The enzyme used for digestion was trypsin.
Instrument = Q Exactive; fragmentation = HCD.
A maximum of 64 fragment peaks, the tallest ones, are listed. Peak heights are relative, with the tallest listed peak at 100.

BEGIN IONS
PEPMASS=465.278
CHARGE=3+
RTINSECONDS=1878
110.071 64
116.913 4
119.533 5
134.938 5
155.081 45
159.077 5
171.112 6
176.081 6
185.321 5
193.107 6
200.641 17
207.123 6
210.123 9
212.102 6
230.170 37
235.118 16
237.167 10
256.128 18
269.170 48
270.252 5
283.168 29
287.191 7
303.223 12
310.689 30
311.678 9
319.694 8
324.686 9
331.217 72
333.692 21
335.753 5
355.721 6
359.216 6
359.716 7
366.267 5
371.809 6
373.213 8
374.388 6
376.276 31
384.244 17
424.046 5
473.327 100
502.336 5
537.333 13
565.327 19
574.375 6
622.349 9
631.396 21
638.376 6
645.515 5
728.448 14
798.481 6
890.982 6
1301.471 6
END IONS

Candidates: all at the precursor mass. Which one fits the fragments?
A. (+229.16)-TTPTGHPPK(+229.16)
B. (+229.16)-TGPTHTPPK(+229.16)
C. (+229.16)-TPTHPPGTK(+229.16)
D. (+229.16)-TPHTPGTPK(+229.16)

(+229.16)-TPHTPGTPK(+229.16) (D).

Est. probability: 99%
Fragment annotation:
H immonium 110.07
internal PG 155.08
internal GT 159.08
internal PH-CO 207.12
whole tag 230.17
internal PH 235.12
y_2²⁺ 237.17
internal TPG 256.13
b_3²⁺ 283.17
a_1 303.22
b_4-H2O²⁺ 324.69
b_1 331.22
b_4²⁺ 333.69
y_5-H2O²⁺ 355.72
b_5-H2O²⁺ 373.21
y_1 376.28
y_2 473.33
a_3 537.33
b_3 565.33
y_3 574.38
y_4 631.40
y_5 728.45